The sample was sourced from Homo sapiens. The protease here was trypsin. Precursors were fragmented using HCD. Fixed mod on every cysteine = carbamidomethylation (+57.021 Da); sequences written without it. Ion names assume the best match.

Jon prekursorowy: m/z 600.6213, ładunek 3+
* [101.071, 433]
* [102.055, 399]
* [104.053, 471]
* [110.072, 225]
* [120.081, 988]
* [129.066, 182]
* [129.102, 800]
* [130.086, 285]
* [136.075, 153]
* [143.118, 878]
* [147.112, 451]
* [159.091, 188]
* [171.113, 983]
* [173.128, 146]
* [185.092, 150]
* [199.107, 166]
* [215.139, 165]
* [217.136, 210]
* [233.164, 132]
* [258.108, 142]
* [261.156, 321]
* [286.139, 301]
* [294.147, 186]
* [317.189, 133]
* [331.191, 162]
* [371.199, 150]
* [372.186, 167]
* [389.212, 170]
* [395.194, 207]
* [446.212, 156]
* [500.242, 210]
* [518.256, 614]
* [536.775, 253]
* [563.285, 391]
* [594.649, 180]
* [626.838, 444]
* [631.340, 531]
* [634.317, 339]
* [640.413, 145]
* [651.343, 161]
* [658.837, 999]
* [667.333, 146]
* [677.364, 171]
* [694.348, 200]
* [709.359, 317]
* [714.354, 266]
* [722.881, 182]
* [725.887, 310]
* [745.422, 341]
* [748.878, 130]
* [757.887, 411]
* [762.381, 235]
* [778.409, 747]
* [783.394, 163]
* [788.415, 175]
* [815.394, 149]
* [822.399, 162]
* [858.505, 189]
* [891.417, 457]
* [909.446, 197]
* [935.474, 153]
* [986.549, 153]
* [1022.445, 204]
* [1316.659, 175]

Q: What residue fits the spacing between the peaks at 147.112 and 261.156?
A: Gap of 114.044 observed, consistent with residue mass 114.043 for asparagine (N).

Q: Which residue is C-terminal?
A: Lysine, i.e. K.

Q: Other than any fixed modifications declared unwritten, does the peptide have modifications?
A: No, there is none to report.

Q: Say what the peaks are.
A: 101.07: immonium Q | 102.06: immonium E | 104.05: immonium M | 120.08: immonium F | 129.10: y1-18 | 130.09: y1-17 | 147.11: y1 | 261.16: y2 | 372.19: y3-17 | 389.21: y3 | 446.21: b8^2 | 500.24: y4-18 | 518.26: y4 | 563.29: b5 | 631.34: y5 | 634.32: b6 | 762.38: b7 | 778.41: y6 | 891.42: b8 | 909.45: y7 | 1022.45: b9

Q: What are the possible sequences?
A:
1. KAESFAQEMFIEQNK (0.90)

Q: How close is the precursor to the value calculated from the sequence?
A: Calculated m/z 600.6259 implies an error of -7.7 ppm.

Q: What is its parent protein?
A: Shootin-1 (SHTN1, A0MZ66), residues 230 to 244.

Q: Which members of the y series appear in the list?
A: y1, y2, y3, y4, y5, y6 and y7.

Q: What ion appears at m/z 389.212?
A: That's y3 at m/z 389.212, in other words the last 3 residues (QNK), charge 1+.